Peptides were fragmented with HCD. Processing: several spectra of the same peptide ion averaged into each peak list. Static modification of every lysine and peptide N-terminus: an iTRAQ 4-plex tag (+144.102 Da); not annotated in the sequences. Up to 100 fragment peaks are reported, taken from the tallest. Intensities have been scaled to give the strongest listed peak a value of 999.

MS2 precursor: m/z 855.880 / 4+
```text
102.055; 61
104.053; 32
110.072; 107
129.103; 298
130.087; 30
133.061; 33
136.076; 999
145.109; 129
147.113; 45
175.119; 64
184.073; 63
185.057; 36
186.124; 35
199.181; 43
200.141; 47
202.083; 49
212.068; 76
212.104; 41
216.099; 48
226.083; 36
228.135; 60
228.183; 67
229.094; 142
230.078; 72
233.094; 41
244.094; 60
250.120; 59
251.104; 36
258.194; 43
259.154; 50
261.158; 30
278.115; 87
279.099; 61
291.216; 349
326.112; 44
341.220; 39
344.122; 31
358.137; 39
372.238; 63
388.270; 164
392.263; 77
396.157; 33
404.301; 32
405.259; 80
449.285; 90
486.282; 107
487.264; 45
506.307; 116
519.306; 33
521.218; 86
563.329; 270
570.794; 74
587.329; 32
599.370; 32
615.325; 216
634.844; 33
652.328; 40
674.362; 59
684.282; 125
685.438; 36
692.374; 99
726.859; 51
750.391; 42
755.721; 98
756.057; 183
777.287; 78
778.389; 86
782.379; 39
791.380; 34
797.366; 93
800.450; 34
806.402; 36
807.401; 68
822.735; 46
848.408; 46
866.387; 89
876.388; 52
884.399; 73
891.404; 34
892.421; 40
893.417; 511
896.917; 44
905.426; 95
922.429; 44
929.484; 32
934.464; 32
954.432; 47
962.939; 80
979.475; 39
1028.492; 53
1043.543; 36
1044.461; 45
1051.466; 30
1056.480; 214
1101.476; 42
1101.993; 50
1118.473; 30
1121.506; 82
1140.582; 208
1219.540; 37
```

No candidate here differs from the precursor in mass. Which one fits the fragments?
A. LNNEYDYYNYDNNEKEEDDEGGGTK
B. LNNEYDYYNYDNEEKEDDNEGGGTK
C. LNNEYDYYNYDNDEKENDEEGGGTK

A (LNNEYDYYNYDNNEKEEDDEGGGTK). b and y ion matches: 23 for A, 20 for B and 20 for C.

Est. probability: 99%
Fragment assignments:
y1 +K 291.22
y2 +T 392.26
y3 +G 449.29
y4 +G 506.31
y5 +G 563.33
y6 +E 692.37
y7 +D 807.40
y8 +D 922.43
y9 +E 1051.47
y11²⁺ +KE 726.86
y12²⁺ +E 791.38
y13²⁺ +N 848.41
y14²⁺ +N 905.43
y15²⁺ +D 962.94
y16²⁺ +Y 1044.46
b1 +L 258.19
b2 +N 372.24
b3 +N 486.28
b4 +E 615.33
b5 +Y 778.39
b6 +D 893.42
b7 +Y 1056.48
b8 +Y 1219.54
y6-H2O 674.36
y12-H2O²⁺ 782.38
y14-NH3²⁺ 896.92
y15-NH3²⁺ 954.43
b6-NH3 876.39
a4 587.33
a5 750.39
a7 1028.49
int. DN-CO 202.08
int. GGT 216.10
int. NE-H2O 226.08
int. NN 229.09
int. DN 230.08
int. NE 244.09
int. YN-CO 250.12
int. YD-CO 251.10
int. YN 278.12
int. YD 279.10
int. DNN 344.12
int. NNE 358.14
imm. E 102.06
imm. Y 136.08
whole tag 145.11